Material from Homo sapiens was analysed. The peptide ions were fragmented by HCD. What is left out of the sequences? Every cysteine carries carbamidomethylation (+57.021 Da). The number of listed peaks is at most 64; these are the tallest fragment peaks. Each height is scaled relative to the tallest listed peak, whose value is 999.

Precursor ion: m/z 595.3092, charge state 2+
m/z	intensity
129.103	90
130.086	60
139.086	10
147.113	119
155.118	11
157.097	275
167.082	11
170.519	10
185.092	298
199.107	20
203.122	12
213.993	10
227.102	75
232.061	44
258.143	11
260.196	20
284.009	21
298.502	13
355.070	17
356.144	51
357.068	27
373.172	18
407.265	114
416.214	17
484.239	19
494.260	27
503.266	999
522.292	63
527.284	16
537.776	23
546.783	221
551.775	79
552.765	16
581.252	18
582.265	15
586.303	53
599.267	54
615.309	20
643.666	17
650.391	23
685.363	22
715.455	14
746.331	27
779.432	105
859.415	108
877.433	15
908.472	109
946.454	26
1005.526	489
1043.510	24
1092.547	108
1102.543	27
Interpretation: PSPEEKDFLK
Reliability: very high
Molecular formula: C54H84N12O18
Mass error: +1.0 ppm
Protein's organism: Homo sapiens
Measured neutral mass: 1188.604 Da
Residues the ladder does not order: none
Peaks accounted for: {"y1-18": 129.103, "y1-17": 130.086, "y1": 147.113, "a2": 157.097, "b2-18": 167.082, "b2": 185.092, "internal PE-28": 199.107, "internal PE": 227.102, "internal EK": 258.143, "y2": 260.196, "internal PEE": 356.144, "internal EKD": 373.172, "y3": 407.265, "internal PEEK": 484.239, "y8-18^2": 494.260, "y8^2": 503.266, "y4": 522.292, "y9-18^2": 537.776, "y9^2": 546.783, "precursor-18^2": 586.303, "internal PEEKD": 599.267, "y5": 650.391, "internal PEEKDF": 746.331, "y6": 779.432, "y7": 908.472, "y8": 1005.526, "b9": 1043.510}